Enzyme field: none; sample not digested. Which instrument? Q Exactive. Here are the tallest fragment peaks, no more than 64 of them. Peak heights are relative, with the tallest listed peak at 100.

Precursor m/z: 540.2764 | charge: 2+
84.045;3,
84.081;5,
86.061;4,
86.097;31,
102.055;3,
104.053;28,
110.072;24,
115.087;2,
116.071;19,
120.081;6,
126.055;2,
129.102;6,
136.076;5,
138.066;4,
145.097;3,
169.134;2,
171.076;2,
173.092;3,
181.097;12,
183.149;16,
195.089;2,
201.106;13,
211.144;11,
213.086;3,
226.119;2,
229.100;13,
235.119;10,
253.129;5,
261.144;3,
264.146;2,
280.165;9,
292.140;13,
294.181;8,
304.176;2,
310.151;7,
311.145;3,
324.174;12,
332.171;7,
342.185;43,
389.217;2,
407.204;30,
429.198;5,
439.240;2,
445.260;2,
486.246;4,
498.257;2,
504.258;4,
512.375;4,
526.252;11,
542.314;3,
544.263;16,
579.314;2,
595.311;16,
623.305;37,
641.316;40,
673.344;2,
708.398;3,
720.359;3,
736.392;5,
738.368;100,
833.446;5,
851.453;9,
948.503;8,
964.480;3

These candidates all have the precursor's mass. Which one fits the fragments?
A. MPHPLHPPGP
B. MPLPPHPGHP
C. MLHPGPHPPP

MPLPPHPGHP, candidate B.

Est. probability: 0.99
Explained peaks: 86.097 imm(L/I), 104.053 imm(M), 110.072 imm(H), 116.071 y1, 183.149 int PL-CO, 195.089 int GH, 201.106 a2, 211.144 int PL, 229.100 b2, 235.119 y2-H2O, 253.129 y2, 292.140 y3-H2O, 310.151 y3, 324.174 b3-H2O, 332.171 int PPH, 342.185 b3, 407.204 y4, 429.198 int HPGH, 439.240 b4, 486.246 int PPHPG, 526.252 int PHPGH, 544.263 y5, 623.305 int PPHPGH, 641.316 y6, 673.344 b6, 738.368 y7, 851.453 y8, 948.503 y9, 964.480 b9